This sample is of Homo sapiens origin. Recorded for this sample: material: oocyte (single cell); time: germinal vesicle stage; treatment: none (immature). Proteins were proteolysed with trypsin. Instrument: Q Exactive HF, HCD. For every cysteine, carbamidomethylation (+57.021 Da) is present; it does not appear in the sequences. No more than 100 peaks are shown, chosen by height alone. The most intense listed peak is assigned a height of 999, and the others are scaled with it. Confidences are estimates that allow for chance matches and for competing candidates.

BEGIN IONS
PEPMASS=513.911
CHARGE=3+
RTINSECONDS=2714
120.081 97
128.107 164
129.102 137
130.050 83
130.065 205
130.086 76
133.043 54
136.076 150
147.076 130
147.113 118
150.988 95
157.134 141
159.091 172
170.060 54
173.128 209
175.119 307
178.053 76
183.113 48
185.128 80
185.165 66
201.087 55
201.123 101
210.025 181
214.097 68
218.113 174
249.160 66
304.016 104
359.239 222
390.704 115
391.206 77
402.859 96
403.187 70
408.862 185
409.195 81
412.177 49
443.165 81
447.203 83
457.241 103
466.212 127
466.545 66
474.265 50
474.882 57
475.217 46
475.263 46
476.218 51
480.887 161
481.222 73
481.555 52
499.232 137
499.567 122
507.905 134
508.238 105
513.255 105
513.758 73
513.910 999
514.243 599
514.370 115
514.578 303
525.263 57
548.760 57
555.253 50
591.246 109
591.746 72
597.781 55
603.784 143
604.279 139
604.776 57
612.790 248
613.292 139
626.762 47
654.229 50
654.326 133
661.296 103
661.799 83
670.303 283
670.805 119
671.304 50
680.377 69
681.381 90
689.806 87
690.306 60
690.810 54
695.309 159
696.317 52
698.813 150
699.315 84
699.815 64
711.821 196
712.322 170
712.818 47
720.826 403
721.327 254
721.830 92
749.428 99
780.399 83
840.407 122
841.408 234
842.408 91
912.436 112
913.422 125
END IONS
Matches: no reliable match
Neutral mass: 1538.711 Da